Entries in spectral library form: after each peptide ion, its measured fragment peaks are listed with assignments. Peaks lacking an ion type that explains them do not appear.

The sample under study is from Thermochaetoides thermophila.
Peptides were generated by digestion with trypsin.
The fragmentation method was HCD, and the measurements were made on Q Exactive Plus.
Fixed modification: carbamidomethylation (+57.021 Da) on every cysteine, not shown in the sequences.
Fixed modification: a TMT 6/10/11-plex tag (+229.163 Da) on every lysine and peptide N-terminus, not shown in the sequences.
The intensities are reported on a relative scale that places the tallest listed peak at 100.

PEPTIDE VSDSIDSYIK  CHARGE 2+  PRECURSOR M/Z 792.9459
136.075 Th, 11 = imm Y
230.169 Th, 100 = whole tag
301.243 Th, 22 = a1
329.238 Th, 33 = b1
376.275 Th, 66 = y1
489.359 Th, 25 = y2
531.297 Th, 73 = b3
618.327 Th, 18 = b4
652.423 Th, 9 = y3
731.414 Th, 13 = b5
739.453 Th, 68 = y4
783.943 Th, 24 = prec-18(2+)
846.439 Th, 73 = b6
854.481 Th, 22 = y5
933.471 Th, 19 = b7
967.562 Th, 10 = y6
1054.596 Th, 57 = y7
1068.537 Th, 13 = a8
1078.526 Th, 9 = b8-18
1096.536 Th, 23 = b8
1169.621 Th, 13 = y8
1209.618 Th, 30 = b9
1256.653 Th, 51 = y9
Reliability: near certain, 99%